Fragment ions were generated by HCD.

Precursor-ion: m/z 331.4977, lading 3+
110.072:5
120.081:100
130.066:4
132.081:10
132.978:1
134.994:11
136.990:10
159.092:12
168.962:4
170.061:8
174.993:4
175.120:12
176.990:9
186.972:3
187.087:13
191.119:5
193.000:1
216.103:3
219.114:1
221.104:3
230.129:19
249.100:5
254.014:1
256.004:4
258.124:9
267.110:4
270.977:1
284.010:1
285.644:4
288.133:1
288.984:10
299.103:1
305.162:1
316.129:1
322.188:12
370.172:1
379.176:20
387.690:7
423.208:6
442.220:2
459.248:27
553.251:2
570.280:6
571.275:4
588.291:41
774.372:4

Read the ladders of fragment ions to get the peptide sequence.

The precursor at m/z 331.4977, charge 3+, has a neutral mass of 991.471 Da.

We read the y series from the C-terminus, starting from water plus a proton (19.018):
y1 175.120: +156.102 = R
y2 322.188: +147.068 = F
y3 459.248: +137.060 = H
y4 588.291: +129.043 = E
y5 774.372: +186.081 = W
From the last y ion to the whole peptide (MH+): 218.11 = a gap that may be A + F (this step gives no order)

What the steps support is <gap 218.11>WEHFR; they leave the rest open.

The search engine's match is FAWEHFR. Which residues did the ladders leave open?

The gap of 218.11 is FA, calculated 218.106.
The whole peptide comes to 991.466 Da, against 991.471 measured.

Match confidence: confident
Peak labels:
- 175.12: y1
- 322.19: y2
- 459.25: y3
- 230.13: y3++
- 588.29: y4
- 774.37: y5
- 387.69: y5++
- 423.21: y6++
- 219.11: b2
- 305.16: y2-NH3
- 442.22: y3-NH3
- 570.28: y4-H2O
- 285.64: y4-H2O++
- 379.18: y5-NH3++
- 191.12: a2
- 249.10: internal-EH-H2O
- 258.12: internal-AW
- 267.11: internal-EH
- 288.13: internal-WE-CO
- 316.13: internal-WE
- 110.07: H immonium
- 120.08: F immonium
- 159.09: W immonium